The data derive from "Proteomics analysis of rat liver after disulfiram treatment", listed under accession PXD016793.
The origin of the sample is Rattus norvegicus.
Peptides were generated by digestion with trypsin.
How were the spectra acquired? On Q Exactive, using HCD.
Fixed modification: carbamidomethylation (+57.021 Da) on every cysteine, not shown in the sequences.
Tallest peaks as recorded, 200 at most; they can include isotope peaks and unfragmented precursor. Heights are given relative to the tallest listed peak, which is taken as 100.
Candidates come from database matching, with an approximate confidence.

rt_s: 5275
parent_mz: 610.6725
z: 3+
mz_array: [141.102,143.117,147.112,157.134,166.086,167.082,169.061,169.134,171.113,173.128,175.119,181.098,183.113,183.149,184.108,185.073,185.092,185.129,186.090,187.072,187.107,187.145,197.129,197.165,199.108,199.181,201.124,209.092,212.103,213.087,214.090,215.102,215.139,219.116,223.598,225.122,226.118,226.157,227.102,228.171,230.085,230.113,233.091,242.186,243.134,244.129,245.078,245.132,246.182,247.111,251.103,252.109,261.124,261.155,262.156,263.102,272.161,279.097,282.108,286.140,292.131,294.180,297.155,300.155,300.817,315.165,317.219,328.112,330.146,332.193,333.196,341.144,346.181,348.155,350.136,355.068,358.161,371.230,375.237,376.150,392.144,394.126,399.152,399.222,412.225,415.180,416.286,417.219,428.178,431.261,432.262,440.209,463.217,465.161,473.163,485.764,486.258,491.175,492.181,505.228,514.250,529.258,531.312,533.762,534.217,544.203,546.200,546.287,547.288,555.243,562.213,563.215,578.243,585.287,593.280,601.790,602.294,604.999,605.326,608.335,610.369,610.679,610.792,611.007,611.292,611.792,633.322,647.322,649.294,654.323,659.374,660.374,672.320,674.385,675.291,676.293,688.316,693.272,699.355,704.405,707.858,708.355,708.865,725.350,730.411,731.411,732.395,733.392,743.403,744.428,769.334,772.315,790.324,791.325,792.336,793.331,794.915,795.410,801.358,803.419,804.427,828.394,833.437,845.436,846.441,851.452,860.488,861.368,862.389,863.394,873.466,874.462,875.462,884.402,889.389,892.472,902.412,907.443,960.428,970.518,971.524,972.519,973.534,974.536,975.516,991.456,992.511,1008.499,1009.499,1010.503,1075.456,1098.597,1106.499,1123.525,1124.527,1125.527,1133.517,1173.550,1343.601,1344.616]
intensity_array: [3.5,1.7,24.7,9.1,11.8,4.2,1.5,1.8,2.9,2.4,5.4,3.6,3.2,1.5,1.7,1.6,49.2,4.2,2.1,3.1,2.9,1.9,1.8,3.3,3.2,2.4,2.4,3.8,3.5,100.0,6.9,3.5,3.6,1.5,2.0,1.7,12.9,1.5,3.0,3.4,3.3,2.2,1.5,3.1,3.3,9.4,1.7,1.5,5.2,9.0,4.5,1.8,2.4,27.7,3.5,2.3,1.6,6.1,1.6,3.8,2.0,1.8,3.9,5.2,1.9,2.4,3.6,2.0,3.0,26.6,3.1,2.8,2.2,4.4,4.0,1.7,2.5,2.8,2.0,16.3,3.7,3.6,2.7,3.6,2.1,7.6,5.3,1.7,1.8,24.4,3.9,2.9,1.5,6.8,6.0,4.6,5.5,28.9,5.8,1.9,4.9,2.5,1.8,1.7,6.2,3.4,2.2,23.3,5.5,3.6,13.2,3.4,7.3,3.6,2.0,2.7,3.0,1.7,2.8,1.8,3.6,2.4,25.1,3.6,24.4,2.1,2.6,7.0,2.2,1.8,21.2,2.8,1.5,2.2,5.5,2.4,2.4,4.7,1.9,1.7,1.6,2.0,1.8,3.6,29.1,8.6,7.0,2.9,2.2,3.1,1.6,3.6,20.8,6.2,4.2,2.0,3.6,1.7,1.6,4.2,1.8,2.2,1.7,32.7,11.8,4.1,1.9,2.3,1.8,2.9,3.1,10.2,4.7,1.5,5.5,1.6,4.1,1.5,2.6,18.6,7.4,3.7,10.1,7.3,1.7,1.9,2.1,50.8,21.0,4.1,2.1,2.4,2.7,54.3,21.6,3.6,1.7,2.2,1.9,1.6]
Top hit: KLEDFVKPENVDVAVK
Confidence: 0.90
Other candidates: none close
Intensity explained: 10%; Protein match: Squalene synthase (Fdft1, Q02769); Location: 242-257; Observed mass: 1828.996 Da; Residues the ladder does not order: N10-V11
Matched peaks: 147.11 (y1+), 228.17 (y2-H2O+), 242.19 (b2+), 246.18 (y2+), 317.22 (y3+), 371.23 (b3+), 416.29 (y4+), 485.76 (y9++), 486.26 (b4+), 531.31 (y5+), 605.00 (parent-NH3+++), 605.33 (a5+), 633.32 (b5+), 699.36 (b12-NH3++), 707.86 (b12++), 708.36 (b12++ isotope), 732.40 (b6+), 733.39 (b6+ isotope), 744.43 (y7+), 794.92 (y14++), 795.41 (y14++ isotope), 833.44 (b15-H2O++), 851.45 (y15++), 860.49 (b7+), 873.47 (y8+), 970.52 (y9+), 971.52 (y9+ isotope), 1098.60 (y10+)
Likely also present: VM[Oxidation]VAEALDISR [z=2] - 175.12 (y1+), 247.11 (b2+), 346.18 (b3+), 375.24 (y3+), 417.22 (b4+), 674.39 (y6+), 874.46 (y8+), 973.53 (y9+)